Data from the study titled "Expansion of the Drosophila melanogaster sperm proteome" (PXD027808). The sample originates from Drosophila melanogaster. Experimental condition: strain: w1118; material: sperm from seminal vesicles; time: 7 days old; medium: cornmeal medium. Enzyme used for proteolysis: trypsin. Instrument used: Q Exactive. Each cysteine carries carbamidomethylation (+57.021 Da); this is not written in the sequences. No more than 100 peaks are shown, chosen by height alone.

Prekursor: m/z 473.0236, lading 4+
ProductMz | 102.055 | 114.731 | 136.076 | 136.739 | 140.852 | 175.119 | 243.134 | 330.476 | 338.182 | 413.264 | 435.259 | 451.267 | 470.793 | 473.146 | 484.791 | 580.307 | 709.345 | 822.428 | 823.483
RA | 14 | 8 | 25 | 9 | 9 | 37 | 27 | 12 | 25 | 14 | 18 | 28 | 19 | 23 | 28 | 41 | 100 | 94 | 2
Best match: KKLEELQVVIEELYR
Est. probability: 99%
Competing matches: none in contention
Modifications: none | Formula: C86H145N21O26 | Calculated mass: 1888.0670 Da | Explained intensity: 82% | Cleavages seen: 8 of 14 | Precursor neutral mass: 1888.065 Da | Residues whose order the peaks leave open: K1-Q7
Matched peaks: immonium E at 102.055, immonium Y at 136.076, y1 at 175.119, int. LE at 243.134, y2 at 338.182, b7++ at 435.259, y3 at 451.267, b8++ at 484.791, y4 at 580.307, y5 at 709.345, y6 at 822.428